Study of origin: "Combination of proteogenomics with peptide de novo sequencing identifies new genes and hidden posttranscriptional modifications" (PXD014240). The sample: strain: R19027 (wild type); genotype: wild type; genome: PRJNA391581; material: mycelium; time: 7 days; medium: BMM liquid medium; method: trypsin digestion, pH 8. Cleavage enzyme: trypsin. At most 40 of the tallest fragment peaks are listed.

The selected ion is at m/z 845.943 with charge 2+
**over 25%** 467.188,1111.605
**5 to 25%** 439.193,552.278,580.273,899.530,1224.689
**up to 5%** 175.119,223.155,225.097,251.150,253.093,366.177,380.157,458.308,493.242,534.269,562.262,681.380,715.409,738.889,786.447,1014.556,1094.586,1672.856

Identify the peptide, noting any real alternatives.
DVDHLPDLAQELGIR (confidence 99%)

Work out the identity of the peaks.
{"y1": 175.119, "y4": 458.308, "y6": 715.409, "y7": 786.447, "y8": 899.530, "y9": 1014.556, "y10": 1111.605, "y11": 1224.689, "y12++": 681.380, "y13++": 738.889, "b4": 467.188, "b5": 580.273, "y10-NH3": 1094.586, "b5-H2O": 562.262, "a4": 439.193, "a5": 552.278, "int(HL-CO)": 223.155, "int(DH-CO)": 225.097, "int(HL)": 251.150, "int(DH)": 253.093, "int(DHL)": 366.177}

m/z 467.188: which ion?
Peak at m/z 467.188, assigned b4: the first 4 residues (DVDH), charge 1+.

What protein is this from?
Thioredoxin domain-containing protein (SMACR_04684, A0A8S8ZNI7), residues 97 to 111.

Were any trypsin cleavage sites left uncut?
Zero.

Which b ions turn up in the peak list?
b4 and b5.